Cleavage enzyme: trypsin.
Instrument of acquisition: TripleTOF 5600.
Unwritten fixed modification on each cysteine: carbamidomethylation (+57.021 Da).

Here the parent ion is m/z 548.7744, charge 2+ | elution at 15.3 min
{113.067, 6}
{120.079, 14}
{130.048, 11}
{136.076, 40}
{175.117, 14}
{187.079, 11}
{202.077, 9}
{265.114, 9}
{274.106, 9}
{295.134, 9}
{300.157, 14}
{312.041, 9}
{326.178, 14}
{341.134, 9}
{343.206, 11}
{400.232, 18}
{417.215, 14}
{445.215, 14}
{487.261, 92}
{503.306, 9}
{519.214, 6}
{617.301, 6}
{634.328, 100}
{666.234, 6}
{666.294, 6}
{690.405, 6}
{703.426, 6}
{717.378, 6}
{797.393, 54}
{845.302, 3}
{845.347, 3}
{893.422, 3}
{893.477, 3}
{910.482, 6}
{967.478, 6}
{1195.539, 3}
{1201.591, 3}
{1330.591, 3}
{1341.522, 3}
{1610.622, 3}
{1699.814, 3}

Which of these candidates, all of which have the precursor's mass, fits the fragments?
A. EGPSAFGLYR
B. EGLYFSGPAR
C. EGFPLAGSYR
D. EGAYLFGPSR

B, namely EGLYFSGPAR. Matched b and y fragment ions: 2 for A, 8 for B, 2 for C and 2 for D.

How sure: confident, 99%
Interpreted peaks:
- imm F, 120.079
- imm Y, 136.076
- y1, 175.117
- b3, 300.157
- y3-17, 326.178
- y3, 343.206
- y4, 400.232
- b4-18, 445.215
- y5, 487.261
- y6-17, 617.301
- y6, 634.328
- y7, 797.393
- y8, 910.482